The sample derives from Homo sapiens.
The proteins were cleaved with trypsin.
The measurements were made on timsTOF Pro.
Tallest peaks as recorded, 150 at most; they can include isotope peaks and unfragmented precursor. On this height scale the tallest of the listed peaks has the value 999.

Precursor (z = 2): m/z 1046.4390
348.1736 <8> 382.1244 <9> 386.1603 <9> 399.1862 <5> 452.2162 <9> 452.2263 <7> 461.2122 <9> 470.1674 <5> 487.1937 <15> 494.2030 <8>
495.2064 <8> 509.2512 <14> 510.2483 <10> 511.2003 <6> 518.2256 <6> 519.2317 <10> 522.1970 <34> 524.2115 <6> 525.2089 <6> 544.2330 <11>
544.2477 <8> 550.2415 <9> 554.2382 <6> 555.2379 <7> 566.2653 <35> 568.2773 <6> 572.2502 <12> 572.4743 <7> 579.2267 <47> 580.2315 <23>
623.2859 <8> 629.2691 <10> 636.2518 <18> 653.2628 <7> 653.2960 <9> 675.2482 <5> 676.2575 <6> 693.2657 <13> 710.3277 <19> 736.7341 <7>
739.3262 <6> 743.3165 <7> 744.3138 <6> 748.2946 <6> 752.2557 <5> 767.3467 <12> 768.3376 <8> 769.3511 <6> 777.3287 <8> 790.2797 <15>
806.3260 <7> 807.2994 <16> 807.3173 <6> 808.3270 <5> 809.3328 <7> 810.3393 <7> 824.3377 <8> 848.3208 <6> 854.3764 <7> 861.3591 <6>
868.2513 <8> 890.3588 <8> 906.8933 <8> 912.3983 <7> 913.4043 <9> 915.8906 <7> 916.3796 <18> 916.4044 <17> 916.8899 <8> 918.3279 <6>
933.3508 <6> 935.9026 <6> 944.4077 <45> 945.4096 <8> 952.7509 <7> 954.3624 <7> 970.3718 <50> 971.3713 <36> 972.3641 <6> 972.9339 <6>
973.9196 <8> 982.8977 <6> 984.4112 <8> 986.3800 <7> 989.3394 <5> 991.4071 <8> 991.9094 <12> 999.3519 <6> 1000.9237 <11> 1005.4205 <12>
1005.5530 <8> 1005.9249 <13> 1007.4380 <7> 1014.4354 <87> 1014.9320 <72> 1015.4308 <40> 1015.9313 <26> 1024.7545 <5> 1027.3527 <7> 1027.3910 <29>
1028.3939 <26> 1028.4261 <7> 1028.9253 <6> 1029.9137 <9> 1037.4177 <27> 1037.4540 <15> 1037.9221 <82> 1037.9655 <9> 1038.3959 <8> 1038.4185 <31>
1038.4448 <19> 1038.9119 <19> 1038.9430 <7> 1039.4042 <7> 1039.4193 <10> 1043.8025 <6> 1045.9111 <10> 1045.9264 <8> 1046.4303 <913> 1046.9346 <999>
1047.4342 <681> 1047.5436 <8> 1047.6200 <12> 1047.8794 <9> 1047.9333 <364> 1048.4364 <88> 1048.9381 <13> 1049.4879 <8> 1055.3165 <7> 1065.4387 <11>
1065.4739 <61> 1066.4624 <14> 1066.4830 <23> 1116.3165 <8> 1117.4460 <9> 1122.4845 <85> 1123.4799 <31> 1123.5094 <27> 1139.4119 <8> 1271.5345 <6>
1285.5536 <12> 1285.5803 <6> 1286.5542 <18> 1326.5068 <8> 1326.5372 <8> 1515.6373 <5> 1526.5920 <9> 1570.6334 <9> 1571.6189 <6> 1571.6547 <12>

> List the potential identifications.
M[+15.9949]GGPYGGGNYGPGGSGGSGGYGGR
Estimated confidence: confident, 98%
Could also be: none in contention

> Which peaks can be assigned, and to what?
452.2263 y_4+, 509.2512 y_5+, 566.2653 y_6+, 653.2960 y_7+, 710.3277 y_8+, 767.3467 y_9+, 854.3764 y_10+, 1065.4739 y_13+, 1122.4845 y_14+, 1285.5536 y_15+, 1570.6334 y_19+, 915.8906 y_21++, 944.4077 y_22++, 972.9339 y_23++, 522.1970 b_5+, 579.2267 b_6+, 636.2518 b_7+, 693.2657 b_8+, 807.2994 b_9+, 970.3718 b_10+, 1027.3910 b_11+, 1526.5920 b_18+, 777.3287 y_19-NH3++, 906.8933 y_21-H2O++, 935.9026 y_22-NH3++, 572.2502 b_7-CH4SO+, 629.2691 b_8-CH4SO+, 675.2482 b_8-H2O+, 790.2797 b_9-NH3+, 494.2030 a_5+, 1014.4354 precursor-CH4SO++, 1037.4177 precursor-H2O++, 1037.9221 precursor-NH3++, 1046.4303 precursor++, 580.2315 b_6+ isotope, 971.3713 b_10+ isotope, 1014.9320 precursor-CH4SO++ isotope, 1015.4308 precursor-CH4SO++ 2nd isotope, 1015.9313 precursor-CH4SO++ 3rd isotope, 1028.3939 b_11+ isotope, 1038.4185 precursor-NH3++ isotope, 1038.9119 precursor-NH3++ 2nd isotope, 1039.4193 precursor-NH3++ 3rd isotope, 1046.9346 precursor++ isotope, 1047.4342 precursor++ 2nd isotope, 1066.4830 y_13+ isotope, 1123.4799 y_14+ isotope, 1286.5542 y_15+ isotope

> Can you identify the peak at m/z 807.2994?
m/z 807.2994 is labelled b_9+, which refers to the first 9 residues (MGGPYGGGN), charge 1+.

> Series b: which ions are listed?
b5, b6, b7, b8, b9, b10, b11 and b18.

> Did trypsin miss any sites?
Zero.

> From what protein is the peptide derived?
Heterogeneous nuclear ribonucleoproteins A2/B1 (HNRNPA2B1, P22626), residues 327 to 350.